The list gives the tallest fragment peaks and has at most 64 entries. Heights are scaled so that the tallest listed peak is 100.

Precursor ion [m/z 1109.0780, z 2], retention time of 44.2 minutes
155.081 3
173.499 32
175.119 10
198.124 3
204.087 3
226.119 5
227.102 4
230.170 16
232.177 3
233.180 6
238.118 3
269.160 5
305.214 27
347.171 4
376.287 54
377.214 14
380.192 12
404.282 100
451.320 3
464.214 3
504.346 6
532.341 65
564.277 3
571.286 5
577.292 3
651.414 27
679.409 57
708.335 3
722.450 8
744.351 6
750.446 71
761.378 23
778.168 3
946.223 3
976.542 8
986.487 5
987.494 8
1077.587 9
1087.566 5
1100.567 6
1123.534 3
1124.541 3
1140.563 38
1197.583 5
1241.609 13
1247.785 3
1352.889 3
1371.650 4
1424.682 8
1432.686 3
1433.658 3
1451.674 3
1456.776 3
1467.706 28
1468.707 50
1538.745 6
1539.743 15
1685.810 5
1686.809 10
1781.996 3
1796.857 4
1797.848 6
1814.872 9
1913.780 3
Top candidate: [TMTpro]-VQFAPETPGPQPSAETTR
Confidence in the match: confident, 99%
Other possibilities: nothing close
Modified residues: a TMTpro tag on the N-terminus; Elemental formula: C91[13C]7H154N24[15N]2O32; Calculated monoisotopic mass: 2216.1398 Da; Backbone bonds with an ion: 11 of 17; Source protein: Beta-arrestin-2 (Arrb2, P29067); Position in protein: 172-189; Protein's organism: Rattus norvegicus
Assignments:
155.081 3 internal PG
173.499 32 unknown
175.119 10 y1
198.124 3 internal PQ-CO
204.087 3 unknown
226.119 5 internal PQ
227.102 4 internal PE
230.170 16 unknown
232.177 3 unknown
233.180 6 unknown
238.118 3 unknown
269.160 5 unknown
305.214 27 tag ion
347.171 4 internal QFA
376.287 54 a1
377.214 14 y3
380.192 12 internal PGPQ
404.282 100 b1
451.320 3 unknown
464.214 3 unknown
504.346 6 a2
532.341 65 b2
564.277 3 internal PGPQPS
571.286 5 unknown
577.292 3 y5
651.414 27 a3
679.409 57 b3
708.335 3 unknown
722.450 8 a4
744.351 6 y7-NH3
750.446 71 b4
761.378 23 y7
778.168 3 unknown
946.223 3 unknown
976.542 8 b6
986.487 5 y9
987.494 8 unknown
1077.587 9 b7
1087.566 5 unknown
1100.567 6 parent-NH3^2
1123.534 3 y11-NH3
1124.541 3 y11-NH3 isotope
1140.563 38 y11
1197.583 5 unknown
1241.609 13 y12
1247.785 3 unknown
1352.889 3 unknown
1371.650 4 unknown
1424.682 8 unknown
1432.686 3 unknown
1433.658 3 unknown
1451.674 3 unknown
1456.776 3 b11
1467.706 28 y14
1468.707 50 y14 isotope
1538.745 6 y15
1539.743 15 unknown
1685.810 5 y16
1686.809 10 y16 isotope
1781.996 3 unknown
1796.857 4 y17-NH3
1797.848 6 y17-NH3 isotope
1814.872 9 unknown
1913.780 3 unknown

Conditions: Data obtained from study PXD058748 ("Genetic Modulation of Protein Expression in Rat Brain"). The biological source of the sample is Rattus norvegicus. Recorded for this sample: material: whole brain. Enzymatic digestion was performed using trypsin. Note that the data were acquired on Orbitrap Fusion with HCD fragmentation.